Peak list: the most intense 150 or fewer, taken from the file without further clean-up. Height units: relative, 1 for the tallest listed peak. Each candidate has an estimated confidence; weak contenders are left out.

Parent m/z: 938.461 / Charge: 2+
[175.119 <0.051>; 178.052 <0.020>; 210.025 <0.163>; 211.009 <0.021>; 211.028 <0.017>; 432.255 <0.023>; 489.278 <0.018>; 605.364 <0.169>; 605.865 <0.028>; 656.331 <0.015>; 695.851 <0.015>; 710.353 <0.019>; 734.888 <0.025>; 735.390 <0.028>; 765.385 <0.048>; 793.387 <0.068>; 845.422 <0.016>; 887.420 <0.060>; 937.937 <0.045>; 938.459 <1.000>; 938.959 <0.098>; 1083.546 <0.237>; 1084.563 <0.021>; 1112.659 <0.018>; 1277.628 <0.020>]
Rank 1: ADLADLGHPVPEGDQSVR (90%)
PTMs: none; Formula: C79H126N24O29; Calculated monoisotopic mass: 1874.9123 Da; Backbone bonds with an ion: 8 of 17; Source protein: Heme oxygenase PigA (pigA, G3XCZ8); Residues: 86-103; Taxon: Pseudomonas aeruginosa; Precursor neutral mass: 1874.907 Da; Stretches of unproven order: A1-D2, L3-D5, P9-V10, P11-D14, Q15-V17
Fragment assignments: 938.459 -> precursor++; 1083.546 -> y10; 938.959 -> precursor++ isotope; 793.387 -> b8; 887.420 -> y8; 175.119 -> y1; 765.385 -> a8; 1277.628 -> y12; 489.278 -> y4; 845.422 -> y16++; 656.331 -> b7; 695.851 -> y13++

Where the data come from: The specimen is from Pseudomonas aeruginosa PAO1. Experimental condition: strain: PAO1; material: cell lysate; medium: iron-starvation medium. The proteins had been digested by trypsin. For these measurements the instrument was Q Exactive.